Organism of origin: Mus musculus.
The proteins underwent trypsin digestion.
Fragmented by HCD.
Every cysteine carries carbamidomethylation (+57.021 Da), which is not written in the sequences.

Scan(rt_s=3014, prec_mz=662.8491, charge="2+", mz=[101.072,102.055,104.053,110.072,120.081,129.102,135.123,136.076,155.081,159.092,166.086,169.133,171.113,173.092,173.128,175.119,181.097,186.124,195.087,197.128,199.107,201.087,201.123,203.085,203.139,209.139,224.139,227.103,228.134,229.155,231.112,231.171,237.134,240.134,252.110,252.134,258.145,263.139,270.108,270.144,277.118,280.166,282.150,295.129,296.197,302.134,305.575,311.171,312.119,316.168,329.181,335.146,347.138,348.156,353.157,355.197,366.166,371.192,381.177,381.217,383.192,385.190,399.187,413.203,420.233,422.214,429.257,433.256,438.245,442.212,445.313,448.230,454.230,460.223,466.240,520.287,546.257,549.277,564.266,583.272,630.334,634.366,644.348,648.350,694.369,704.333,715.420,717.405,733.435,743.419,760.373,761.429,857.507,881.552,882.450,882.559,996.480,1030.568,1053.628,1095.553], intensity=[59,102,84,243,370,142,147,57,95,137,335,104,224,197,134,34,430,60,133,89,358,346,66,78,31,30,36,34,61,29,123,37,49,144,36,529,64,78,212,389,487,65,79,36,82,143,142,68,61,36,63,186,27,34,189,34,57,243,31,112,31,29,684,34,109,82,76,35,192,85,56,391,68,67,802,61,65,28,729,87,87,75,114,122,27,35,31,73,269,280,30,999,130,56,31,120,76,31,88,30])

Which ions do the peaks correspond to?
166.09	y1
295.13	y2
366.17	y3
564.27	y5
195.09	b2
252.11	b3
353.16	b4
466.24	b5
282.15	b6++
761.43	b8
381.22	b8++
1030.57	b11
277.12	y2-H2O
348.16	y3-H2O
546.26	y5-H2O
335.15	b4-H2O
448.23	b5-H2O
644.35	b7-H2O
743.42	b8-H2O
438.25	a5
733.44	a8
252.13	int. PTA-H2O
270.14	int. PTA
296.20	int. PVV
302.13	int. TAE
329.18	int. GGTI
399.19	int. PTAE
102.06	immonium E
110.07	immonium H
120.08	immonium F

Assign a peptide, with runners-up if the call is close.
{"HGGTIPVVPTAEF": 0.99}